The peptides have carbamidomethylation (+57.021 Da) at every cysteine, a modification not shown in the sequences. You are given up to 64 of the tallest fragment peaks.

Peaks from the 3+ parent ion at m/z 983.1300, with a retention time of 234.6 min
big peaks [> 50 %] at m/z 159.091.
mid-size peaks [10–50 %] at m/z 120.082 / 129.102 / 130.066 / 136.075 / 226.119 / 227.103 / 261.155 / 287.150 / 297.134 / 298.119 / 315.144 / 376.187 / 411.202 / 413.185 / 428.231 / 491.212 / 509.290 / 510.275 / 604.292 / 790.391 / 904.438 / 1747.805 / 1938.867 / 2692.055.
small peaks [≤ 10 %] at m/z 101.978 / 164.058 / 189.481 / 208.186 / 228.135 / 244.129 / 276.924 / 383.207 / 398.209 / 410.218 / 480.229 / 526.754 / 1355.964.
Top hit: QWIVFDGDVDPEWVENLNSVLDDNK isolated at M+1 (70%); or QWIVFDGDVDPEWVEN(+0.98)LNSVLDDNK (20%)
Protein: Cytoplasmic dynein 1 heavy chain 1 (DYNC1H1, Q14204) | Position in protein: 2299-2323 | Species: Homo sapiens | Precursor neutral mass: 2946.368 Da (M+1 peak)
Fragment matches (best match): 120.082 [immonium F], 129.102 [y1-H2O], 159.091 [immonium W], 227.103 [int. PE], 228.135 [int. NL], 244.129 [y2-NH3], 261.155 [y2], 287.150 [a2], 297.134 [b2-H2O], 298.119 [b2-NH3], 315.144 [b2], 376.187 [y3], 410.218 [b3-H2O], 411.202 [b3-NH3], 413.185 [int. PEW], 428.231 [b3], 491.212 [y4], 509.290 [b4-H2O], 510.275 [b4-NH3], 604.292 [y5], 790.391 [y7], 904.438 [y8]

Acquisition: Species sampled: Homo sapiens. Sample details: strain: HUVEC (primary human umbilical vein endothelial cells); material: endothelial cells; treatment: interleukin 1-beta; extract: cytoplasmic fraction; method: Q Exactive, data-dependent acquisition, label-free. Peptides were produced with trypsin as the protease. The fragmentation method was HCD.